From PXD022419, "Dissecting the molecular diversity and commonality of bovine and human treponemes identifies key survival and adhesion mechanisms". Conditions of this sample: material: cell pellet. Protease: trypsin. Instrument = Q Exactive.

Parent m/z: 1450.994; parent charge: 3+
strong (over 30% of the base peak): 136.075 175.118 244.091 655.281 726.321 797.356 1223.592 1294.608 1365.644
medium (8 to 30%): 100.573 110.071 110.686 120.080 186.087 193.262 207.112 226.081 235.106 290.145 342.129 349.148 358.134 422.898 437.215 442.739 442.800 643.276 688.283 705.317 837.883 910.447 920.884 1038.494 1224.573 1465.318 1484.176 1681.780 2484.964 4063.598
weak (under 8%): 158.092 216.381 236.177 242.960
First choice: YANENLGTNIEMHPEDFVYQGTFSDIAAGQQIAASMFDR
Assignment confidence: 90%
Mods: none
Calculated mass: 4349.9634 Da
Share of listed intensity explained: 79%
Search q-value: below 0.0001
From protein: ABC transporter substrate-binding protein PnrA-like domain-containing protein (HMPREF9195_00118, A0AA87THL6)
Residues: 194-232
Precursor neutral mass: 4349.960 Da
Fragment matches: y1 (175.118) | y2 (290.145) | y3 (437.215) | y5 (655.281) | y6 (726.321) | y7 (797.356) | y8 (910.447) | y9 (1038.494) | y11 (1223.592) | y12 (1294.608) | y13 (1365.644) | b2 (235.106) | b3 (349.148) | b6 (705.317) | y1-NH3 (158.092) | b6-NH3 (688.283) | a2 (207.112) | internal-AN (186.087) | internal-NE-H2O (226.081) | internal-NE (244.091) | internal-PED (342.129) | internal-NEN (358.134) | imm. H (110.071) | imm. F (120.080) | imm. Y (136.075)